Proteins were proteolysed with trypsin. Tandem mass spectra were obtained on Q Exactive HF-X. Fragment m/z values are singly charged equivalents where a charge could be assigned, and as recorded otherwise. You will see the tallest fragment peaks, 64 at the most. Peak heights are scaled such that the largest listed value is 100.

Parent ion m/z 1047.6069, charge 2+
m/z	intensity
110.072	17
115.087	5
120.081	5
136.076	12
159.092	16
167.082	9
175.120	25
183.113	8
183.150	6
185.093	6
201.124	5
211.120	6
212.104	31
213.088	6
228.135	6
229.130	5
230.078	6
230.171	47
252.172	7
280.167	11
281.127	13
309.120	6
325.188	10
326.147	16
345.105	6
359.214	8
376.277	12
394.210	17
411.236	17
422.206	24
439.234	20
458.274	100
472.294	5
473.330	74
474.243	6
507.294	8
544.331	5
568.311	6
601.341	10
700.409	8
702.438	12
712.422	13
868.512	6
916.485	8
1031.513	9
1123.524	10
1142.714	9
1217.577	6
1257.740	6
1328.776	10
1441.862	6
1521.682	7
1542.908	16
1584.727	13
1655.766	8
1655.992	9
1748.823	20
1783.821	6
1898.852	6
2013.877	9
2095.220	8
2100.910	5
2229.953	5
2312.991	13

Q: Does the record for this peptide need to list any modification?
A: Yes, this peptide carries a TMT 6/10/11-plex tag on K13.

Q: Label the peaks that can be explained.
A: y4 at 458.27, tag ion at 230.17, b3 at 212.10, y1 at 175.12, b5-NH3 at 422.21, b5 at 439.23, a5 at 411.24, b4 at 326.15, y12 at 1542.91, PNI internal at 325.19, y10 at 1328.78, y13 at 1655.99, y8 at 1142.71, y9 at 1257.74, b4-NH3 at 309.12, y11 at 1441.86

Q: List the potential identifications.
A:
#1 GGPNIITLADIVK[TMT6plex]DPVSR [secure, 99%]

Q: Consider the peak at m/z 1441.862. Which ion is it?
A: The identity of the m/z 1441.862 peak is y11: the last 11 residues (LADIVKDPVSR), charge 1+.

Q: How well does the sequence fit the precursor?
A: The calculated m/z equals 1047.6096; accordingly, the error equals -2.6 ppm.

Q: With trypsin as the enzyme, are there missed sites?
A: 1 missed: after K13.